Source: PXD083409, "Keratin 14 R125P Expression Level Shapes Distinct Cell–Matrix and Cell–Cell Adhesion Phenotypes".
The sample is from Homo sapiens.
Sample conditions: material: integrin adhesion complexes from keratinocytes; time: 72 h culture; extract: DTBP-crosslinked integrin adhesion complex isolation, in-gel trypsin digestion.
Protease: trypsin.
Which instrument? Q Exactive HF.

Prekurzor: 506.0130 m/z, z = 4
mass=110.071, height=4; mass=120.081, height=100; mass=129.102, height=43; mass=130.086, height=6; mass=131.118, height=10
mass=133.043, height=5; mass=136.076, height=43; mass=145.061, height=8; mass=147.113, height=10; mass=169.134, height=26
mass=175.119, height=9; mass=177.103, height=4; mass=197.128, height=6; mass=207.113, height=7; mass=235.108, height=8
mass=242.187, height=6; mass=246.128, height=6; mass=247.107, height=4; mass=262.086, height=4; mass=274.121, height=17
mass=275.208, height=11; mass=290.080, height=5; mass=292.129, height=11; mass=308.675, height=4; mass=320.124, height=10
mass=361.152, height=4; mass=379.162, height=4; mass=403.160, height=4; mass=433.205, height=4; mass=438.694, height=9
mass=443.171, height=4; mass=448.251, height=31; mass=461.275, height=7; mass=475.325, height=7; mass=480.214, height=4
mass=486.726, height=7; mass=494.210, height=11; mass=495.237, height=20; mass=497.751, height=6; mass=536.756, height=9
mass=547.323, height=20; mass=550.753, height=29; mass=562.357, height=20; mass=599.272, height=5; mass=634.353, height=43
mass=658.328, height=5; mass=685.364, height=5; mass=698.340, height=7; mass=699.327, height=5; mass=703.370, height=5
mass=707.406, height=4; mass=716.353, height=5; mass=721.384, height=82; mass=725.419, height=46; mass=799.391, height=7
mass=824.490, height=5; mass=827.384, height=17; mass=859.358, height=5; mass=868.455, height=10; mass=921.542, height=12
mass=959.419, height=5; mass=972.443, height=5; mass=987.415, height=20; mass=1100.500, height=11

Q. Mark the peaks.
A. 129.102: y1-H2O, 130.086: y1-NH3, 133.043: immonium C(cam), 136.076: immonium Y, 147.113: y1, 246.128: a2, 274.121: b2, 275.208: y2, 443.171: PC[Carbamidomethyl]GQ internal, 461.275: y8^2, 475.325: y4, 486.726: b8^2, 550.753: b9^2, 562.357: y5, 707.406: y6-H2O, 725.419: y6, 824.490: y7, 921.542: y8, 972.443: b8, 1100.500: b9

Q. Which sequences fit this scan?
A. IC[Carbamidomethyl]EVRPC[Carbamidomethyl]GQPVYSSLKK [99%]